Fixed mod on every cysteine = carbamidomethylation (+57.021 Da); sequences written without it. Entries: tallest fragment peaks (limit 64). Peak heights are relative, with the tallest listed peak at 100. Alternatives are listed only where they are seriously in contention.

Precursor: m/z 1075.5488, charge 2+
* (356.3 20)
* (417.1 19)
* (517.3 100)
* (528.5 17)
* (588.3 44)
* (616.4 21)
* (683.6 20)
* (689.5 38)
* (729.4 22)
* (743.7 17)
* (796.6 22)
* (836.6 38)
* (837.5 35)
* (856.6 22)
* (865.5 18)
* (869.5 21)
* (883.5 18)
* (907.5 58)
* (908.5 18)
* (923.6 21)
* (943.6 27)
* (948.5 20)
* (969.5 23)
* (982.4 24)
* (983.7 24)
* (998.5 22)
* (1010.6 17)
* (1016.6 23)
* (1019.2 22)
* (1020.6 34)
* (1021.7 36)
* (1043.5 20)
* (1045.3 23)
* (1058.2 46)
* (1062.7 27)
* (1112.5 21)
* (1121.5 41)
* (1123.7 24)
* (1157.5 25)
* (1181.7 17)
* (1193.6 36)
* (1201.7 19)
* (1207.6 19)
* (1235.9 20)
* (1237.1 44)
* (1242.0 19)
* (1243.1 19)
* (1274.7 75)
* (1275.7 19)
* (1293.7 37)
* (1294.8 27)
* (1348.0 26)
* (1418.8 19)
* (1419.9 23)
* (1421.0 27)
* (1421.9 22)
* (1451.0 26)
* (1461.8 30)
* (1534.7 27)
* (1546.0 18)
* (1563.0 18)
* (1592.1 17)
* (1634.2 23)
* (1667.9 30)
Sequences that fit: unidentified

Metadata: The sample was prepared from Cutibacterium granulosum DSM 20700. The peptides result from digestion with trypsin. The peptide ions were fragmented by CID; the mass spectrometer was Orbitrap Fusion Lumos. Fragment tolerance: 0.5 m/z.